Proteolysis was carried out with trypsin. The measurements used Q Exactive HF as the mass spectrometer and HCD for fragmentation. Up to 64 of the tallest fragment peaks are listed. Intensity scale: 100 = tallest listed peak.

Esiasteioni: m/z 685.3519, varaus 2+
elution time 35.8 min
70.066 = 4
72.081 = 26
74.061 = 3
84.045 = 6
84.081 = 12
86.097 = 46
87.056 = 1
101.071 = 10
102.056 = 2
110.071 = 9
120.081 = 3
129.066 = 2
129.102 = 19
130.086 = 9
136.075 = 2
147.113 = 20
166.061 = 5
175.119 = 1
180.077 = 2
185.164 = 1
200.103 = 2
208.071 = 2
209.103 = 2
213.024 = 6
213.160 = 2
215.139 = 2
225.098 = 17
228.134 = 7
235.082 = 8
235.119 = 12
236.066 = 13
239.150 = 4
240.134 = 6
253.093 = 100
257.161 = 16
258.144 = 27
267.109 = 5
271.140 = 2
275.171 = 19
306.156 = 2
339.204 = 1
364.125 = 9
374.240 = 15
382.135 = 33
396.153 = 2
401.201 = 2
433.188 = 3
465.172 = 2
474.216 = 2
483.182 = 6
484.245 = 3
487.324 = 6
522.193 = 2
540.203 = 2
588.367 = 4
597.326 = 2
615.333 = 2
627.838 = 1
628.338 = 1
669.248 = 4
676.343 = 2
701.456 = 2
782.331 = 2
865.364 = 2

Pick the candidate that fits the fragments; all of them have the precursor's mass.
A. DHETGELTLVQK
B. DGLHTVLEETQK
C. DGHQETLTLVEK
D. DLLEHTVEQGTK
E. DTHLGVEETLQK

A - DHETGELTLVQK.

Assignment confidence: 99%
Assigned peaks:
mz,ion
147.113,y1
275.171,y2
374.240,y3
487.324,y4
588.367,y5
701.456,y6
627.838,y11^2
253.093,b2
382.135,b3
483.182,b4
540.203,b5
669.248,b6
782.331,b7
129.102,y1-H2O
130.086,y1-NH3
257.161,y2-H2O
258.144,y2-NH3
235.082,b2-H2O
364.125,b3-H2O
465.172,b4-H2O
522.193,b5-H2O
865.364,b8-H2O
433.188,b8-H2O^2
225.098,a2
676.343,precursor-H2O^2
185.164,int. LV-CO
213.160,int. LV
215.139,int. LT
228.134,int. VQ
267.109,int. HE
401.201,int. TGEL
72.081,imm V
74.061,imm T
84.045,imm E-H2O
84.081,imm K-NH3
86.097,imm L/I
101.071,imm Q
102.056,imm E
110.071,imm H
628.338,y11^2 13C